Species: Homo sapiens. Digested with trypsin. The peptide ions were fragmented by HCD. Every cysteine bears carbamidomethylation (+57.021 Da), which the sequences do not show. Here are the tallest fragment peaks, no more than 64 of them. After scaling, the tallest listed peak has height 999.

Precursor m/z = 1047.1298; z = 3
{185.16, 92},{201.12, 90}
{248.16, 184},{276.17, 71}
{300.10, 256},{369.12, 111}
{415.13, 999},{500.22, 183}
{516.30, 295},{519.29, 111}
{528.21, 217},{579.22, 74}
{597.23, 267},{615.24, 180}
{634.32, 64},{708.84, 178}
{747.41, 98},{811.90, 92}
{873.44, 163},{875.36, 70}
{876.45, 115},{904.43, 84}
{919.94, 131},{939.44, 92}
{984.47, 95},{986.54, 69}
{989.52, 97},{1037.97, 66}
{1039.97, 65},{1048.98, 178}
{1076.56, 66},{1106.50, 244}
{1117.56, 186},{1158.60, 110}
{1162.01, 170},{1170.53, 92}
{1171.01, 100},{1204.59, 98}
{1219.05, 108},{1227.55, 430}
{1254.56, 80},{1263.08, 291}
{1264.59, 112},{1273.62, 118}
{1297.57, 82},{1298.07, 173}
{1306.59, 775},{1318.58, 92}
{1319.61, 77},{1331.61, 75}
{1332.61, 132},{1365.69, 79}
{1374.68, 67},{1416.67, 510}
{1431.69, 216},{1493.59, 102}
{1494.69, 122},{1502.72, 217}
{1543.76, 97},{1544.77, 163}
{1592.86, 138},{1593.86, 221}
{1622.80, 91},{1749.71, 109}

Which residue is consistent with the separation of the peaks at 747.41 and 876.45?
Difference 129.04, in line with glutamate (E) (residue mass 129.04).

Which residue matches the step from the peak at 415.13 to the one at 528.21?
The residue mass of leucine or isoleucine (L/I) is 113.08, which matches the gap of 113.08.

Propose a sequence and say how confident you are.
[-17.0265]-QGMDLSANQDEETDQETFQLEIDRDTK
Conf.: almost certain
Runners-up: -

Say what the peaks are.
{"248.16": "y2", "519.29": "y4", "634.32": "y5", "747.41": "y6", "876.45": "y7", "989.52": "y8", "1117.56": "y9", "1365.69": "y11", "1622.80": "y13", "811.90": "y13(2+)", "919.94": "y15(2+)", "984.47": "y16(2+)", "1048.98": "y17(2+)", "1106.50": "y18(2+)", "1170.53": "y19(2+)", "1227.55": "y20(2+)", "1263.08": "y21(2+)", "1306.59": "y22(2+)", "300.10": "b3", "415.13": "b4", "528.21": "b5", "615.24": "b6", "1039.97": "y17-H2O(2+)", "1162.01": "y19-NH3(2+)", "1219.05": "y20-NH3(2+)", "1254.56": "y21-NH3(2+)", "1297.57": "y22-H2O(2+)", "1298.07": "y22-NH3(2+)", "597.23": "b6-H2O", "500.22": "a5", "201.12": "internal-LS"}

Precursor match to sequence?
That is an error of +3.3 ppm, since the calculated m/z is 1047.1263.